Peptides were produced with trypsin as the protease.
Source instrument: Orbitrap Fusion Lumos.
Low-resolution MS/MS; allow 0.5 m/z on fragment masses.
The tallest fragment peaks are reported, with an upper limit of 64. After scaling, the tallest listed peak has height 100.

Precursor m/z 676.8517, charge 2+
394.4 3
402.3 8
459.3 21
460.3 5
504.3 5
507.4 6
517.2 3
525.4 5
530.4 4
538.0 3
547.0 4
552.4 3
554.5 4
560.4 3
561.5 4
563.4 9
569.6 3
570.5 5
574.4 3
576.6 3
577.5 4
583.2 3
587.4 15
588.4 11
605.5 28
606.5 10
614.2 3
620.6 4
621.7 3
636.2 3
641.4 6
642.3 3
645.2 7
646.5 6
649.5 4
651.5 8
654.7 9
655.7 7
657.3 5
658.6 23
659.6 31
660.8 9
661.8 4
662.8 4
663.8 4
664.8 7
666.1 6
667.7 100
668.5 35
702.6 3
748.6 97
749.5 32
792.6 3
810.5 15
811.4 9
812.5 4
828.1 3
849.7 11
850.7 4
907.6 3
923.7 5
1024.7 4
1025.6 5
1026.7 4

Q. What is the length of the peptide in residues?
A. Number of residues: 12.

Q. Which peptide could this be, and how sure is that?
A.
1. LFNETPPPPGQR: secure

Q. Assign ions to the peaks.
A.
- b4, 504.3
- y5, 554.5
- a5, 577.5
- b5-18, 587.4
- b5, 605.5
- b5+i, 606.5
- y6, 651.5
- prec-18^2, 667.7
- b6, 702.6
- y7, 748.6
- y7+i, 749.5
- y8, 849.7
- y8+i, 850.7

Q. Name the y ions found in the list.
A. y5, y6, y7 and y8.

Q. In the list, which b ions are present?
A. b4, b5 and b6.